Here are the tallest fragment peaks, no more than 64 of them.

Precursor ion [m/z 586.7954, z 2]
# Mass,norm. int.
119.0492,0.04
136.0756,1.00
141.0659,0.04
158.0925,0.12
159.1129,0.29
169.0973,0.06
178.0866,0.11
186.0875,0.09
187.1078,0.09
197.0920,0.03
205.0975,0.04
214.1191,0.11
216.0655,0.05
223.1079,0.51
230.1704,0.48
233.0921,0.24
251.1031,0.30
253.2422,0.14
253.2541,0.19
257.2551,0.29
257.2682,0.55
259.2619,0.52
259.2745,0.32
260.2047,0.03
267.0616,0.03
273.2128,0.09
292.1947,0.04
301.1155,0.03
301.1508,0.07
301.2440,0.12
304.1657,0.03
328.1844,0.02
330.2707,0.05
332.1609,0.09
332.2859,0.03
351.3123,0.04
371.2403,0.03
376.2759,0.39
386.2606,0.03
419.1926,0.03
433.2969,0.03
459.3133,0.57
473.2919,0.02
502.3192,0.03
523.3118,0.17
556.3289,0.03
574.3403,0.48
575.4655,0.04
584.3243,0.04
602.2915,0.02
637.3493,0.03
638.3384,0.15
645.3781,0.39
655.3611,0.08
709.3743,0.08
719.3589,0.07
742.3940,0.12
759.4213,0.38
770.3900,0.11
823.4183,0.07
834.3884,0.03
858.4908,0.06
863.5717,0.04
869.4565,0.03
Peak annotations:
136.0756  immonium Y
223.1079  a2
230.1704  tag ion
233.0921  b2-H2O
251.1031  b2
301.1155  NAD internal
301.1508  SVN internal
332.1609  b3-H2O
376.2759  y1
459.3133  y2-CH4SO
523.3118  y2
574.3403  y3-CH4SO
638.3384  y3
645.3781  y4-CH4SO
709.3743  y4
759.4213  y5-CH4SO
823.4183  y5
858.4908  y6-CH4SO
What it could be: {"YSVNADM(+15.99)K(+229.16)": "99%"}
Formula: C47[13C]4H82N11[15N]O17S
Calculated monoisotopic mass: 1171.5746 Da
Matched intensity: 56%
Precursor neutral mass: 1171.576 Da

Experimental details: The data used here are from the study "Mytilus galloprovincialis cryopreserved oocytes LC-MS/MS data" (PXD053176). Organism(s): Mytilus galloprovincialis. The sample: material: oocytes; multiplexed conditions: seawater control, DMSO 1.5 M, ethylene glycol 1.5 M, each cryoprotectant with flash freezing or monitored slow freezing; fraction: 2. Digestion enzyme: trypsin. Spectrometer: LTQ Orbitrap Elite.